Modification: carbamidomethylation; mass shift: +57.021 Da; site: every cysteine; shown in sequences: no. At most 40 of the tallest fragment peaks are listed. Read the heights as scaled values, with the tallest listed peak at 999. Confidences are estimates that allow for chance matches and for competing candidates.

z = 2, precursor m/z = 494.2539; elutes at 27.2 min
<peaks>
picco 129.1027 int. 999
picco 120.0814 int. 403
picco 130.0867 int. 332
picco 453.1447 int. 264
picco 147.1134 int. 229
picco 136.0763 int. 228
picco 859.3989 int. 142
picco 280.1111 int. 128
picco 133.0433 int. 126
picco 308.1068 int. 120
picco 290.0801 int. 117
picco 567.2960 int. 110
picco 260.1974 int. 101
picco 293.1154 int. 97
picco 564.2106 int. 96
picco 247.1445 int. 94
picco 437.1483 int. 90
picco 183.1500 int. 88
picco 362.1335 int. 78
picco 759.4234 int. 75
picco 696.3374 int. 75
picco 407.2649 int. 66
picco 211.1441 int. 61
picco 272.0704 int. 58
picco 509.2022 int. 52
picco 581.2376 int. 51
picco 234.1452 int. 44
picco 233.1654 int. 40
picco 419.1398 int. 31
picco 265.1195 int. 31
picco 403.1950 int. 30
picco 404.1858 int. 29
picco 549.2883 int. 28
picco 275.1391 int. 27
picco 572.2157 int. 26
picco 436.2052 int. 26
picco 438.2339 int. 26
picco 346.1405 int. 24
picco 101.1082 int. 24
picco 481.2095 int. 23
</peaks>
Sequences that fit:
#1 KYECFIK - 99%
Molecular formula: C46H70N10O12S
Monoisotopic mass: 986.4895 Da
Cleavages seen: 6 of 6
From protein: NAD-dependent epimerase/dehydratase domain-containing protein (HMPREF9195_00877, A0AA87NRU9)
Precursor neutral mass: 986.493 Da
Order not shown by the fragments: none
Explained peaks: 147.1134 is y1 | 260.1974 is y2 | 407.2649 is y3 | 567.2960 is y4 | 696.3374 is y5 | 859.3989 is y6 | 581.2376 is b4 | 129.1027 is y1-18 | 130.0867 is y1-17 | 549.2883 is y4-18 | 275.1391 is b2-17 | 403.1950 is b3-18 | 404.1858 is b3-17 | 564.2106 is b4-17 | 101.1082 is a1 | 265.1195 is int. YE-28 | 272.0704 is int. EC-18 | 280.1111 is int. CF-28 | 290.0801 is int. EC | 293.1154 is int. YE | 308.1068 is int. CF | 419.1398 is int. ECF-18 | 437.1483 is int. ECF | 453.1447 is int. YEC | 120.0814 is immonium F | 133.0433 is immonium C(cam) | 136.0763 is immonium Y

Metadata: Experimental condition: material: cell pellet. Digestion was done with trypsin. Spectra from Q Exactive.